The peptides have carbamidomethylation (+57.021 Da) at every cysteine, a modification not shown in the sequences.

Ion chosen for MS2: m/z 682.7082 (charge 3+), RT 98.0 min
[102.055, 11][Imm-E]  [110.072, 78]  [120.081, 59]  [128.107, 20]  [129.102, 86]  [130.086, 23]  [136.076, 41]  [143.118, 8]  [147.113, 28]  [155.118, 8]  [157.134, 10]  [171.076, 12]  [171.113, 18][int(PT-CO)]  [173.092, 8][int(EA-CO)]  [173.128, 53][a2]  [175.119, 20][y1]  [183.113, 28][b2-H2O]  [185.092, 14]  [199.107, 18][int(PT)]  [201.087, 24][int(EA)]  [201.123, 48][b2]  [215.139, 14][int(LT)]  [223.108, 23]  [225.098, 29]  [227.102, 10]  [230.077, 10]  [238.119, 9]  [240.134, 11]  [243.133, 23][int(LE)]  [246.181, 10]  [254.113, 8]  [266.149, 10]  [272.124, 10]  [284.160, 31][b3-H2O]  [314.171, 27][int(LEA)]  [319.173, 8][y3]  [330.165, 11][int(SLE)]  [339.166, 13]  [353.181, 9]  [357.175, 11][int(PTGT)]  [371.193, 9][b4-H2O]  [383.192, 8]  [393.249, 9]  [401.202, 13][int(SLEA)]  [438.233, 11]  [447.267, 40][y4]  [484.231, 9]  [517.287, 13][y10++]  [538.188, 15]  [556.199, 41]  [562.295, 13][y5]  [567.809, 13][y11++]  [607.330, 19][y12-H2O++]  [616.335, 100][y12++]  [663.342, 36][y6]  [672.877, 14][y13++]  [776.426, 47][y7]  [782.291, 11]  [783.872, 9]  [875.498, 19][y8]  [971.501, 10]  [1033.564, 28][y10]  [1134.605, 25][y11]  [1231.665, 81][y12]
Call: VTTSLEALPTGTVLTDKSGR
Estimated probability: 99%
PTMs: none
Formula: C87H152N24O32
Precursor mass error: +1.1 ppm
Intensity explained: 55%
Backbone bonds with an ion: 12 of 19
Organism: Homo sapiens
Precursor neutral mass: 2045.103 Da
Order not fixed by the main ion series: V1-T2, T3-A7, G11-T12, S18-G19

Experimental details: Species sampled: Homo sapiens. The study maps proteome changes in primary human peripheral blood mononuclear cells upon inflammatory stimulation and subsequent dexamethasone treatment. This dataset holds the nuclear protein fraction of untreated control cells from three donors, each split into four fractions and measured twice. Recorded for this sample: material: peripheral blood mononuclear cells; treatment: untreated control; extract: nuclear proteins; method: Q Exactive LC-MS/MS. The digest was prepared with trypsin. Tandem mass spectra were obtained by HCD.